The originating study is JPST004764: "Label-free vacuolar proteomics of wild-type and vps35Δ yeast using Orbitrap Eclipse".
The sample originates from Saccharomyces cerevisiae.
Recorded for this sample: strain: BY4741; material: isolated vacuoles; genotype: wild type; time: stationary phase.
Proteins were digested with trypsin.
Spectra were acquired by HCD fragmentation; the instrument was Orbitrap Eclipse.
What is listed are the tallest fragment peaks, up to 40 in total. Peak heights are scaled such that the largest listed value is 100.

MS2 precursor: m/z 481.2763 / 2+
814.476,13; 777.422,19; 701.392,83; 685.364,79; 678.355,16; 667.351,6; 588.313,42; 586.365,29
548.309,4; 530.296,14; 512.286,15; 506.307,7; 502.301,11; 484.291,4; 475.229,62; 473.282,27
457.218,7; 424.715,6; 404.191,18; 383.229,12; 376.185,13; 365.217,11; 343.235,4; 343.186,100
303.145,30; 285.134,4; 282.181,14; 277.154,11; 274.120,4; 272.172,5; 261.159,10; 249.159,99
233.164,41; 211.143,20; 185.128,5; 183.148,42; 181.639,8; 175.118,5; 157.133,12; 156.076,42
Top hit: FLDIGLQR, 0.99
Formula: C44H72N12O12
Bonds covered: 5 of 7
Measured neutral mass: 960.538 Da
Cleavage: one end was not made by the enzyme
Residues whose order the peaks leave open: G5-Q7
Peak identities: 175.12 [y1]; 233.16 [a2]; 261.16 [b2]; 376.19 [b3]; 473.28 [y4]; 586.37 [y5]; 701.39 [y6]; 814.48 [y7]